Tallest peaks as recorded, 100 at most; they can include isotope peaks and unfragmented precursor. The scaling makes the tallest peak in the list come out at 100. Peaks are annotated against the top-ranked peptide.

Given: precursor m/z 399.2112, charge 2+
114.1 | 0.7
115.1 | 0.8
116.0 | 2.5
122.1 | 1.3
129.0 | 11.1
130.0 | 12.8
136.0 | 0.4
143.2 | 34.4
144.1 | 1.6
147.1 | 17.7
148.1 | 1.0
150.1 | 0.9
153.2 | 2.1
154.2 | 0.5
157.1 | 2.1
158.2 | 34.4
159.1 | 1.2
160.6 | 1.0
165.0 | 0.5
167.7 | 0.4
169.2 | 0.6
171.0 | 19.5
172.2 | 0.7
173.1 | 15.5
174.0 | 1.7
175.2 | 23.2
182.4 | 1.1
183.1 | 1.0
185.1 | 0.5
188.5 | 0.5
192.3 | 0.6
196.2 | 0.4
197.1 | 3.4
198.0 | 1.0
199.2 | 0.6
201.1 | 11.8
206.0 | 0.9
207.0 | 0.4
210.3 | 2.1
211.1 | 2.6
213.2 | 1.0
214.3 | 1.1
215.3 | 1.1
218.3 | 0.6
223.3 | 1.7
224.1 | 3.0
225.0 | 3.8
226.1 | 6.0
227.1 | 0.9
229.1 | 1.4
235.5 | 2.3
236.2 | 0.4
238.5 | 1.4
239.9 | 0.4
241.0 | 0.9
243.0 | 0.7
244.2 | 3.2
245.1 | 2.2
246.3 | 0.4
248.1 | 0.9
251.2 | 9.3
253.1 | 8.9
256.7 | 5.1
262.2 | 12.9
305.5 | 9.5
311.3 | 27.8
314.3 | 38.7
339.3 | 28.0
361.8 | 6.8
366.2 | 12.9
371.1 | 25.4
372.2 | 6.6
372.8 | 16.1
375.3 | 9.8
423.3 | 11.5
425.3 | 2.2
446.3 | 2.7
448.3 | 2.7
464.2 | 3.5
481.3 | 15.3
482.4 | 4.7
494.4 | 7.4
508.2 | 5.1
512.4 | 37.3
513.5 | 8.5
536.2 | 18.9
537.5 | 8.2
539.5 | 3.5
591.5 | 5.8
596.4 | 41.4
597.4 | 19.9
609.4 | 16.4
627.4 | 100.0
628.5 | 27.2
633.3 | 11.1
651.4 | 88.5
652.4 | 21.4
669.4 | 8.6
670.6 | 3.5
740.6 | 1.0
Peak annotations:
y(5)	627.4
b(6)	651.4
y(5)^2	314.3
y(4)	512.4
a(2)	143.2
y(5)+i	628.5
b(6)+i	652.4
b(2)	171.0
b(5)	536.2
y(1)	147.1
y(5)-H2O	609.4
y(2)	262.2
b(4)	423.3
b(6)-H2O	633.3
y(1)-H2O	129.0
y(3)	375.3
y(4)+i	513.5
y(4)-H2O	494.4
y(4)^2	256.7
y(2)-H2O	244.2
b(2)-H2O	153.2
Possible peptides:
  GLDHLDK | 0.99
Mods: none
Formula: C34H56N10O12
Calculated mass: 796.4079 Da
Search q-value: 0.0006
Protein: UvrABC system protein A (uvrA, O34863)
Position in protein: 676-682
Neutral mass: 796.408 Da

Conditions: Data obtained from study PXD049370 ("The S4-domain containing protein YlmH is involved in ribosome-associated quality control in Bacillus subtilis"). The sample originates from Bacillus subtilis subsp. subtilis str. 168. Conditions of this sample: strain: 168; material: cells; medium: LB; extract: anti-FLAG affinity pull-down, in-gel tryptic digest. Peptides were generated by digestion with trypsin. The spectra were recorded on Q Exactive Plus. Low-resolution MS/MS; allow 0.5 m/z on fragment masses.